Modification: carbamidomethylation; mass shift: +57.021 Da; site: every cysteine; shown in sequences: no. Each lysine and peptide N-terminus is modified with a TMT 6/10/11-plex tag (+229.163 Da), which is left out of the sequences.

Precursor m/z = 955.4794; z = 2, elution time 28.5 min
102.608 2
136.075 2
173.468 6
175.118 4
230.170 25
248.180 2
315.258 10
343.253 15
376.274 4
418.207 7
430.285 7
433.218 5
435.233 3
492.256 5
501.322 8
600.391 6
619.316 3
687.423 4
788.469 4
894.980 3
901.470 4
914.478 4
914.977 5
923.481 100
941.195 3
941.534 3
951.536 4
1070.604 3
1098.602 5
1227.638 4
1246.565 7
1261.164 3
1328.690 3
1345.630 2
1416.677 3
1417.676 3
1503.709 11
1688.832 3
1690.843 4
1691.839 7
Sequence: ISAVSTYFETM(+15.99)PYR 99%
Modifications: oxidation on M11
Elemental formula: C84[13C]4H133N18[15N]O26S
Mass error: -2.7 ppm
Backbone bonds with an ion: 12 of 13
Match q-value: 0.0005
Neutral mass: 1908.944 Da
Interpreted peaks:
| m/z | ion |
|---|---|
| 175.118 | y1 |
| 435.233 | y3 |
| 343.253 | b1 |
| 430.285 | b2 |
| 501.322 | b3 |
| 600.391 | b4 |
| 687.423 | b5 |
| 788.469 | b6 |
| 951.536 | b7 |
| 1098.602 | b8 |
| 1227.638 | b9 |
| 1328.690 | b10 |
| 418.207 | y3-NH3 |
| 619.316 | y5-CH4SO |
| 1246.565 | y10-CH4SO |
| 1416.677 | y12-CH4SO |
| 1503.709 | y13-CH4SO |
| 315.258 | a1 |
| 1070.604 | a8 |
| 923.481 | prec-CH4SO++ |
| 136.075 | Imm-Y |
| 230.170 | whole tag |
| 1417.676 | y12-CH4SO M+1 |

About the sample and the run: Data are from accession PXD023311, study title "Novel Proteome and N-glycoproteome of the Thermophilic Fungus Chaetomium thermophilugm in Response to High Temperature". Species: Thermochaetoides thermophila. The proteins underwent trypsin digestion. Run on Q Exactive Plus, fragmented with HCD.